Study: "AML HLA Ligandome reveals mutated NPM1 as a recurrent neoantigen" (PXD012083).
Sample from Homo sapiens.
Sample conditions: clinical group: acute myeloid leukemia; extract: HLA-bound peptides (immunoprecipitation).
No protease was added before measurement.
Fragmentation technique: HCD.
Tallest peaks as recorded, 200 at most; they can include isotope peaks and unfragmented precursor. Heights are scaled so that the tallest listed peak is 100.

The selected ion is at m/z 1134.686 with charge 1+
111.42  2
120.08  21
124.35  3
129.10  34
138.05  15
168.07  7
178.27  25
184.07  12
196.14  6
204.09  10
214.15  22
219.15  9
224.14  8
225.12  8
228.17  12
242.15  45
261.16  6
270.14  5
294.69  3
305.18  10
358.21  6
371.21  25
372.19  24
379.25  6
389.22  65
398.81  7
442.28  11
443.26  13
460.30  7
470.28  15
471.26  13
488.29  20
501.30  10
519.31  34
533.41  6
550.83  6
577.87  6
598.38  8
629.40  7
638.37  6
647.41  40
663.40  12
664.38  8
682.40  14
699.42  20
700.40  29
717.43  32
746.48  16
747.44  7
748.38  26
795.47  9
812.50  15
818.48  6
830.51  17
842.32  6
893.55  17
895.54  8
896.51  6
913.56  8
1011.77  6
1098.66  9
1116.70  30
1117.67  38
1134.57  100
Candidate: QIFVKTLTGK, 99%
Mods: none; Calculated mass: 1133.6808 Da; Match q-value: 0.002; Measured neutral mass: 1133.679 Da
Labelled peaks: 120.08: imm(F), 129.10: y(1)-H2O, 214.15: a(2), 228.17: internal VK, 242.15: b(2), 261.16: internal IF, 305.18: y(3), 389.22: b(3), 488.29: b(4), 501.30: y(5)-H2O, 519.31: y(5), 598.38: b(5)-H2O, 629.40: y(6)-H2O, 647.41: y(6), 699.42: b(6)-H2O, 700.40: b(6)-NH3, 717.43: b(6), 746.48: y(7), 812.50: b(7)-H2O, 830.51: b(7), 893.55: y(8), 913.56: b(8)-H2O, 1117.67: prec-NH3